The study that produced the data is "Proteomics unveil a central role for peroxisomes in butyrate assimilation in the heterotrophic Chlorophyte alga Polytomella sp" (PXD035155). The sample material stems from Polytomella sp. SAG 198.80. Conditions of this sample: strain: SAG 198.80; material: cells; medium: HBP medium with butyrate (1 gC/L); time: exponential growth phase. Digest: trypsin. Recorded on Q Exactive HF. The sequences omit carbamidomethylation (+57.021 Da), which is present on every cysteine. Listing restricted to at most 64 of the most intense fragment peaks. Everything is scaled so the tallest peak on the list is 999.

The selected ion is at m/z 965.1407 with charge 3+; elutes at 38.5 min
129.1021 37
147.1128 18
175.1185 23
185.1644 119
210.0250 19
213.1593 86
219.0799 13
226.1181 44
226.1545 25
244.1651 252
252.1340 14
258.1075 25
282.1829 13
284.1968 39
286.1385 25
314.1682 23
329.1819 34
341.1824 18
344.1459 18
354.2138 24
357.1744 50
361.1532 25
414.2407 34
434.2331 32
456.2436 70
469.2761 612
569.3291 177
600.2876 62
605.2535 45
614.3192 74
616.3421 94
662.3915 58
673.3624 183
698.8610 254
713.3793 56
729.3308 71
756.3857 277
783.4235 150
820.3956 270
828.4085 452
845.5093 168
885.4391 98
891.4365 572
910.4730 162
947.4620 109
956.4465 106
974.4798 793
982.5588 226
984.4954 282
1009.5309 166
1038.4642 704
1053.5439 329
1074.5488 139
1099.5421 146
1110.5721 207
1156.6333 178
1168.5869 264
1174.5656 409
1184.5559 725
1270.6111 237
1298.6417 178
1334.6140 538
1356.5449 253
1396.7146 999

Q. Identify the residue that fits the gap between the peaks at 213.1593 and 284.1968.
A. Observed 71.0375, residue mass 71.0371, matched to alanine (A).

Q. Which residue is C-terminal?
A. Lysine (K)

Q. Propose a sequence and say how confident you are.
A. VIAEGVVDKAADLDVCTVM[Oxidation]AM[Oxidation]GFPQPK
Posterior probability: 0.99
Other candidates: nothing close

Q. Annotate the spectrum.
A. 1396.7146 b14, 974.4798 y9-CH4SO, 1038.4642 y9, 469.2761 y4, 891.4365 y8, 1334.6140 y12-CH4SO, 828.4085 b16++, 820.3956 y7, 698.8610 b14++, 244.1651 y2, 982.5588 b10, 673.3624 y6, 569.3291 b6, 783.4235 b8, 185.1644 a2, 956.4465 y17++, 616.3421 y5, 213.1593 b2, 357.1744 int AEGV, 226.1181 int PQ, 284.1968 b3, 129.1021 y1-H2O, 361.1532 int VCT, 286.1385 int EGV, 258.1075 int AEG, 226.1545 y2-H2O, 354.2138 y3-H2O, 314.1682 int IAE, 147.1128 y1, 344.1459 int DLD, 219.0799 int M[Oxidation]A